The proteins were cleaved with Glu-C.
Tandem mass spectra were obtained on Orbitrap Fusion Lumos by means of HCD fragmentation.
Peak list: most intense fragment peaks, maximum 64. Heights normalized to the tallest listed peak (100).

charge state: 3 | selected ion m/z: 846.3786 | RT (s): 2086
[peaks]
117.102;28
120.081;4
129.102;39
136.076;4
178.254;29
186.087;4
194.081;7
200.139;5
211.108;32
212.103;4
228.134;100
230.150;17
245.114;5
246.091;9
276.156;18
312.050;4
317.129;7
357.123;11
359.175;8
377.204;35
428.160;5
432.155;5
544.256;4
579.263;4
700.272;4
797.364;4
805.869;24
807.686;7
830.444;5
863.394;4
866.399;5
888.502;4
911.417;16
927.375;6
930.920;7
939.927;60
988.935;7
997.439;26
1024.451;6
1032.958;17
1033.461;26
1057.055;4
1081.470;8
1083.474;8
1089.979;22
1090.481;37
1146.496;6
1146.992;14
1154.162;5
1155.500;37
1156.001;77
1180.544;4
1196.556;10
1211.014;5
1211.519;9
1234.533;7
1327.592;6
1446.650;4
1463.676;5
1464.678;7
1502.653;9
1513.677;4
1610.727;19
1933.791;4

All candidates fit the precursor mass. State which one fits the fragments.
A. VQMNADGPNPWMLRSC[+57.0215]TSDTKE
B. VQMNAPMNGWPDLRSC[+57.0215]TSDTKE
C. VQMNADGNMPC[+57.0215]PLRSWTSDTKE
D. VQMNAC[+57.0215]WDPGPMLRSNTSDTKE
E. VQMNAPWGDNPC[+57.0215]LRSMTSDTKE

Best fit: A

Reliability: very strong, 99%
Labelled peaks:
  228.13 b2
  1156.00 y20 2+ iso1
  939.93 y16 2+
  1155.50 y20 2+
  1090.48 y19 2+ iso1
  377.20 y3
  211.11 b2-NH3
  997.44 y17 2+
  1033.46 y18 2+ iso1
  1089.98 y19 2+
  276.16 y2
  1032.96 y18 2+
  230.15 internal-TK
  911.42 y15 2+
  1146.99 y20-NH3 2+
  1196.56 y10
  246.09 internal-MN
  1211.52 y21-NH3 2+ iso1
  1083.47 y9
  1081.47 y19-NH3 2+
  359.18 b3
  988.94 y17-NH3 2+
  317.13 internal-MNA
  930.92 y16-H2O 2+
  1327.59 y11
  1024.45 b10
  1146.50 y20-H2O 2+
  927.38 y8
  200.14 a2
  432.16 internal-MNAD
  1211.01 y21-NH3 2+
  544.26 b5
  579.26 y5
  797.36 b14-NH3 2+
  186.09 internal-NA
  212.10 internal-PN
  1513.68 y12